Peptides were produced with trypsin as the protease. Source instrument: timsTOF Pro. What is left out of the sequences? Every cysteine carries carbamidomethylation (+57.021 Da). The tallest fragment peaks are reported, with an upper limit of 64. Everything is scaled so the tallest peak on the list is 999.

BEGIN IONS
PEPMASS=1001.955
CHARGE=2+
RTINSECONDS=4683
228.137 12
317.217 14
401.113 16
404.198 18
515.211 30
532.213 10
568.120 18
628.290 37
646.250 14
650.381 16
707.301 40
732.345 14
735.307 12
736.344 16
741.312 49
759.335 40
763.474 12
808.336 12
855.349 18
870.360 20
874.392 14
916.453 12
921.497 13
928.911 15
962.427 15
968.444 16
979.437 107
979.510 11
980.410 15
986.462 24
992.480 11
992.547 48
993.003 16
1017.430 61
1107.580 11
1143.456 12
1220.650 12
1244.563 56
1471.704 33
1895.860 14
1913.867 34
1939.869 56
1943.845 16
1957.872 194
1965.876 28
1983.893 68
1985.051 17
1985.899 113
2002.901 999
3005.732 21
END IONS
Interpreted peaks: 404.198 (y3) | 707.301 (y6) | 870.360 (y7) | 1017.430 (y8) | 1244.563 (y10) | 1471.704 (y12) | 736.344 (y12^2) | 532.213 (b4) | 646.250 (b5) | 759.335 (b6) | 986.462 (b8) | 928.911 (y15-17^2) | 401.113 (b3-18) | 741.312 (b6-18) | 968.444 (b8-18) | 2002.901 (prec)
Leading candidate: ECELNINIFYTSDPCK [fairly confident, 90%]
Modifications: only the fixed ones
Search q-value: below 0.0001
Protein match: SUEL-type lectin domain-containing protein (LOC116040851, A0A8C9X691)
Protein positions: 99-114